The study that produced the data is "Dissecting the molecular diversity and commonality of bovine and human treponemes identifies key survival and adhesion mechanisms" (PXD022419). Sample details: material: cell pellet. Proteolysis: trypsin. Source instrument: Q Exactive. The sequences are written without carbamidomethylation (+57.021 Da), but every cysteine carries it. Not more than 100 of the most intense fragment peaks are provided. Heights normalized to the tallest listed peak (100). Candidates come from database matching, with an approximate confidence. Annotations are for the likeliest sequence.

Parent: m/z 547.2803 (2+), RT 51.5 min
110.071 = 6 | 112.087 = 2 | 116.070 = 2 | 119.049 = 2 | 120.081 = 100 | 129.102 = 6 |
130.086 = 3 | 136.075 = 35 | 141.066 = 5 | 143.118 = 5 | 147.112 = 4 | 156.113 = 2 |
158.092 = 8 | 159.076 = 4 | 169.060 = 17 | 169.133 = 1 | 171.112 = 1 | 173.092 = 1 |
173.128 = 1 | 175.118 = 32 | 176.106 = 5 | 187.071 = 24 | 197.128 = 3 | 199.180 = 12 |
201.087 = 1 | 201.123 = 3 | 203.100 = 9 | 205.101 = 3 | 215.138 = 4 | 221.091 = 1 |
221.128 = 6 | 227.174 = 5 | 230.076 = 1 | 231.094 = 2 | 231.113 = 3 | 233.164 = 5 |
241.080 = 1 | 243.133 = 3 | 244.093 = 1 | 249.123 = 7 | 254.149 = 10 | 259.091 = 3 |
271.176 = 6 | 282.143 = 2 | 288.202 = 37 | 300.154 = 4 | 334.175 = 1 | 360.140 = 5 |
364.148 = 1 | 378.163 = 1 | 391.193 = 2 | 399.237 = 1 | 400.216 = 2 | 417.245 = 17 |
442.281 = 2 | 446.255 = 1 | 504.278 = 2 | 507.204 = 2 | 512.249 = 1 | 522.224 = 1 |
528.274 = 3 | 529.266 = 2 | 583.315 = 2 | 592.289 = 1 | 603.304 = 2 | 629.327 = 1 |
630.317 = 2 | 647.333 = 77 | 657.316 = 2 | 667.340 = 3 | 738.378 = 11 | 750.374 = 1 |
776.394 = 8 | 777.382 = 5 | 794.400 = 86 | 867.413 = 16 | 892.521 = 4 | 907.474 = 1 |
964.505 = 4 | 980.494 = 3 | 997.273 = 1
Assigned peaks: 175.118 is y1 +R, 288.202 is y2 +I, 417.245 is y3 +E, 647.333 is y5 +TE, 794.400 is y6 +F, 964.505 is y8 +GI, 187.071 is b2 +EG, 300.154 is b3 +I, 158.092 is y1-NH3, 271.176 is y2-NH3, 399.237 is y3-H2O, 400.216 is y3-NH3, 528.274 is y4-H2O, 629.327 is y5-H2O, 776.394 is y6-H2O, 777.382 is y6-NH3, 169.060 is b2-H2O, 282.143 is b3-H2O, 159.076 is a2, 143.118 is int(GI-CO), 171.112 is int(GI), 215.138 is int(EI-CO), 221.128 is int(FT-CO), 231.113 is int(FT-H2O), 241.080 is int(EE-H2O), 243.133 is int(EI), 249.123 is int(FT), 259.091 is int(EE), 360.140 is int(TEE), 378.163 is int(FTE), 507.204 is int(FTEE), 112.087 is immonium R-NH3, 120.081 is immonium F
Peptide call: EGIFTEEIR [99%]
Modifications: none; Calculated monoisotopic mass: 1092.5451 Da; Backbone bonds with an ion: 7 of 8; Measured neutral mass: 1092.546 Da